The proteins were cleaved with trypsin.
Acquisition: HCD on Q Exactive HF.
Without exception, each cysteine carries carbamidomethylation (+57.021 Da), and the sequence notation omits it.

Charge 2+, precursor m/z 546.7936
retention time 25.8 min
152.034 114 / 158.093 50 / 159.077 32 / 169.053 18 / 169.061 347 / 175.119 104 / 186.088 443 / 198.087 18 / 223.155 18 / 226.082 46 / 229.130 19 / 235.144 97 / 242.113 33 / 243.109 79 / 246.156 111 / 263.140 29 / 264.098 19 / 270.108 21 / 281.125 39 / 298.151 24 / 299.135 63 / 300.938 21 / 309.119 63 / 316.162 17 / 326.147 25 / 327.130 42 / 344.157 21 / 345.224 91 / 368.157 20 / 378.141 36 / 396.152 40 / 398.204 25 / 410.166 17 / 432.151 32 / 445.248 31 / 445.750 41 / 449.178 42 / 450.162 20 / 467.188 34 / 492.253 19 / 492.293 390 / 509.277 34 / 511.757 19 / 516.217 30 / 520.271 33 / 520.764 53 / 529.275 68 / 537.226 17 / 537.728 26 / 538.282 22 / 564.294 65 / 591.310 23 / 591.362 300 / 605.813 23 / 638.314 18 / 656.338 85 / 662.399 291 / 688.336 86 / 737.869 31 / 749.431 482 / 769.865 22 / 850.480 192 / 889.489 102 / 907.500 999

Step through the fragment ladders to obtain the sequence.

Precursor m/z = 546.7936, charge = 2+, neutral mass = 1091.573 Da.

Starting from water plus a proton (19.018), the y series reads from the C-terminus:
y1 175.119: +156.101 = R
y2 246.156: +71.037 = A
y3 345.224: +99.068 = V
y4 492.293: +147.069 = F
y5 591.362: +99.069 = V
y6 662.399: +71.037 = A
y7 749.431: +87.032 = S
y8 850.480: +101.049 = T
y9 907.500: +57.020 = G
Subtract the last y ion from the whole peptide (MH+): 185.08 = a gap (could be A + N, or G + Q, in either order)

b-ion ladder, read starting at the N-terminus, from a single proton (1.007):
b2 186.088: +185.081 = a gap (could be A + N, or G + Q, in either order)
b3 243.109: +57.021 = G
b4 344.157: +101.048 = T

Partial sequence: [gap 185.081]GTSAVFVAR.

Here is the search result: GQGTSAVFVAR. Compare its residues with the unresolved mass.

GQ accounts for the 185.081 gap (calc. 185.080).
Total: 1091.572 Da calculated, 1091.573 Da from the precursor.

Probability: 99%
Matched peaks: y1 175.12; y2 246.16; y3 345.22; y4 492.29; y5 591.36; y6 662.40; y7 749.43; y8 850.48; y9 907.50; b2 186.09; b3 243.11; b4 344.16; y2-NH3 229.13; y9-H2O 889.49; y9-H2O++ 445.25; y10-H2O++ 509.28; b2-NH3 169.06; b3-NH3 226.08; b4-H2O 326.15; b4-NH3 327.13; a2 158.09; a4 316.16; p-NH3++ 538.28; int(GT) 159.08